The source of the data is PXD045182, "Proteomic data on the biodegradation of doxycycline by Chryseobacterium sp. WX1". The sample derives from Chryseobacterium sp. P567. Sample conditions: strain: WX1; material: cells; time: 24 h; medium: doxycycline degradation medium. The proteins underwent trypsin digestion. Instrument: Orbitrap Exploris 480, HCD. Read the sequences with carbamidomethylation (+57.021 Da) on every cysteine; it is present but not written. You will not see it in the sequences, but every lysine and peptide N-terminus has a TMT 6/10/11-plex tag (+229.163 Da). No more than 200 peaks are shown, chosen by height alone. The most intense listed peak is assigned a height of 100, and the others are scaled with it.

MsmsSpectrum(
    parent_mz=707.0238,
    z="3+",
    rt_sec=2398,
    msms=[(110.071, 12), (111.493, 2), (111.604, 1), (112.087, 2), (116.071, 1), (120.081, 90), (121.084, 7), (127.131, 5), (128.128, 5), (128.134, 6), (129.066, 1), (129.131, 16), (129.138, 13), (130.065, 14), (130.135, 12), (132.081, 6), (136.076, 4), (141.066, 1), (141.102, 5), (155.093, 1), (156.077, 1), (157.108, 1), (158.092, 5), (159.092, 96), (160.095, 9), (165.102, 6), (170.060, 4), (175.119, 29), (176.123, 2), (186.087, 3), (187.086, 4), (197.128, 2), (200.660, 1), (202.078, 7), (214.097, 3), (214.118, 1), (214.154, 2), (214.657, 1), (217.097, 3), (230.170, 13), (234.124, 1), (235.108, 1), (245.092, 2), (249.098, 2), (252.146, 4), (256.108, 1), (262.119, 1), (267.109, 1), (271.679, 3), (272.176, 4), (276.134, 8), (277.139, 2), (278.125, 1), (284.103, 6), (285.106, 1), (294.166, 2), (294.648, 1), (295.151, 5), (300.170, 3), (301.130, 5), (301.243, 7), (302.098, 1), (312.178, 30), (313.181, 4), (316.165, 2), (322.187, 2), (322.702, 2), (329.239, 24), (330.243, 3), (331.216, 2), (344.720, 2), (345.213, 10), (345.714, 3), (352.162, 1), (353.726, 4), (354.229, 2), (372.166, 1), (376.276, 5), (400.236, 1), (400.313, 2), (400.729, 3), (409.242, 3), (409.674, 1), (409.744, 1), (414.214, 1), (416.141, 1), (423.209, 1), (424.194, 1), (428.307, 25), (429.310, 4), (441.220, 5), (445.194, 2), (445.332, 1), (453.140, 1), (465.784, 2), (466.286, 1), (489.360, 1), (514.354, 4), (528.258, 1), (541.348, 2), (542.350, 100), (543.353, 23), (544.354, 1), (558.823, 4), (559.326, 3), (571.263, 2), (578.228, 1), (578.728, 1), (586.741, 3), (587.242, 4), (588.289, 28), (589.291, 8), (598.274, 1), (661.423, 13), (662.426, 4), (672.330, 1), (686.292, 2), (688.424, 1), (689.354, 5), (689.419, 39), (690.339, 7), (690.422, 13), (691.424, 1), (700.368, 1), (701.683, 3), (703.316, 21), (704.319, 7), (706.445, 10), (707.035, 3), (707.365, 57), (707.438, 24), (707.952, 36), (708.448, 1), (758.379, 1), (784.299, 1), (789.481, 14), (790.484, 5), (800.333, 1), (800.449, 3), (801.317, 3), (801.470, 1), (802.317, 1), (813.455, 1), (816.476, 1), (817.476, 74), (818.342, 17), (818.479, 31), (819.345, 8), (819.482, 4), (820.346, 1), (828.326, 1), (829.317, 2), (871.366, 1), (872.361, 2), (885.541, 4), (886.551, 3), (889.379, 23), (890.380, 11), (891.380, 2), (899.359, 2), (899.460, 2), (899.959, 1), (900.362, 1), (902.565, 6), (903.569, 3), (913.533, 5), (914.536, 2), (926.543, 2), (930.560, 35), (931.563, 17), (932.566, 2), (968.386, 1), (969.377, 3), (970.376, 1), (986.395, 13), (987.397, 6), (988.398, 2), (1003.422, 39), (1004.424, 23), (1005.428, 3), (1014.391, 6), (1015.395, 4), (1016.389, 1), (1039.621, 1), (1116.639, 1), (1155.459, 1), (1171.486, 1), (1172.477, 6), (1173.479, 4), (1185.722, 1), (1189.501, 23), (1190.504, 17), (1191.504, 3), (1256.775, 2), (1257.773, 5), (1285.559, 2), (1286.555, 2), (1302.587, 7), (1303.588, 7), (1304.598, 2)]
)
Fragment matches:
175.119	y1 +R
312.178	y2 +H
441.220	y3 +E
588.289	y4 +F
294.648	y4²⁺
703.316	y5 +D
352.162	y5²⁺
818.342	y6 +N[Deamidated]
409.674	y6²⁺
889.379	y7 +A
445.194	y7²⁺
1003.422	y8 +N
1189.501	y9 +W
1302.587	y10 +L
329.239	b1 +V
428.307	b2 +V
542.350	b3 +N
689.419	b4 +F
817.476	b5 +Q
930.560	b6 +L
1116.639	b7 +W
157.108	y1-H2O
158.092	y1-NH3
294.166	y2-H2O
295.151	y2-NH3
423.209	y3-H2O
424.194	y3-NH3
571.263	y4-NH3
686.292	y5-NH3
800.333	y6-H2O
801.317	y6-NH3
871.366	y7-H2O
872.361	y7-NH3
986.395	y8-NH3
1171.486	y9-H2O
1172.477	y9-NH3
586.741	y9-NH3²⁺
1285.559	y10-NH3
800.449	b5-NH3
913.533	b6-NH3
301.243	a1
400.313	a2
514.354	a3
661.423	a4
789.481	a5
902.565	a6
186.087	int NA
214.118	int VN
234.124	int NF-CO
249.098	int EH-H2O
262.119	int NF
267.109	int EH
272.176	int LW-CO
276.134	int FQ
300.170	int LW
301.130	int WN
302.098	int AN[Deamidated]D
372.166	int WNA
414.214	int LWN
416.141	int NAN[Deamidated]D
110.071	Imm-H
112.087	Imm-R-NH3
120.081	Imm-F
159.092	Imm-W
230.170	cleaved tag
127.131	reporter ion
128.128	reporter ion
128.134	reporter ion
129.131	reporter ion
129.138	reporter ion
130.135	reporter ion
121.084	Imm-F+i
160.095	Imm-W+i
176.123	y1+i
277.139	int FQ+i
313.181	y2+i
330.243	b1+i
429.310	b2+i
543.353	b3+i
544.354	b3+2i
587.242	y9-NH3²⁺+i
589.291	y4+i
662.426	a4+i
690.422	b4+i
691.424	b4+2i
704.319	y5+i
790.484	a5+i
802.317	y6-NH3+i
818.479	b5+i
819.345	y6+i
819.482	b5+2i
820.346	y6+2i
890.380	y7+i
891.380	y7+2i
903.569	a6+i
914.536	b6-NH3+i
931.563	b6+i
932.566	b6+2i
987.397	y8-NH3+i
988.398	y8-NH3+2i
1004.424	y8+i
1005.428	y8+2i
1173.479	y9-NH3+i
1190.504	y9+i
1191.504	y9+2i
1286.555	y10-NH3+i
1303.588	y10+i
1304.598	y10+2i
Possible sequences:
* VVNFQLWNAN[Deamidated]DFEHR | near certain
Mods: deamidation on N10 | Calculated mass: 2118.0486 Da | Precursor mass error: +0.5 ppm | Share of listed intensity explained: 77% | Bond coverage: 14 of 14 | Order taken from the database: none